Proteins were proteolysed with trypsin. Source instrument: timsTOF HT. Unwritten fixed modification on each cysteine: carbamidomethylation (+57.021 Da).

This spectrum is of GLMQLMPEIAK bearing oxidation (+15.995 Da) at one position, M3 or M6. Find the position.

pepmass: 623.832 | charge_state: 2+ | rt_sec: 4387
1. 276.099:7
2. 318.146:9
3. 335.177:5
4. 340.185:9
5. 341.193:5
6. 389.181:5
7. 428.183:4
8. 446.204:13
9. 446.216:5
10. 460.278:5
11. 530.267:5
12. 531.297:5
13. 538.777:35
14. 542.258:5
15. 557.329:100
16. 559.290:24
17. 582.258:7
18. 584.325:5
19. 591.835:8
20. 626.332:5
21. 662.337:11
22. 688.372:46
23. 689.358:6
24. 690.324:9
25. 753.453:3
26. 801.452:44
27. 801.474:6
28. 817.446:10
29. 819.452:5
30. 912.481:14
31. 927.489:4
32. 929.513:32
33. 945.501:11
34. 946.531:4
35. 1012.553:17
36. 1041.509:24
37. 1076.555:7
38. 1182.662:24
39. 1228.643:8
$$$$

The modification resides on M3; written in full, GLM[Oxidation]QLMPEIAK. Localization to M3 is in line with y6+ at 688.372, y7+ at 801.452 and y8+ at 929.513; localization to M6 is not.

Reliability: high
Explained peaks: {"557.329": "y5+", "688.372": "y6+", "801.452": "y7+", "538.777": "y9++", "929.513": "y8+", "559.290": "b5+", "1012.553": "y9-CH4SO+", "912.481": "y8-NH3+", "446.204": "b4+", "662.337": "a6+", "318.146": "b3+", "690.324": "b6+", "340.185": "internal PEI", "591.835": "precursor-CH4SO++", "1076.555": "y9+", "276.099": "internal M[Oxidation]Q", "530.267": "y9-NH3++", "542.258": "b5-NH3+", "460.278": "y4+", "531.297": "a5+", "626.332": "b6-CH4SO+"}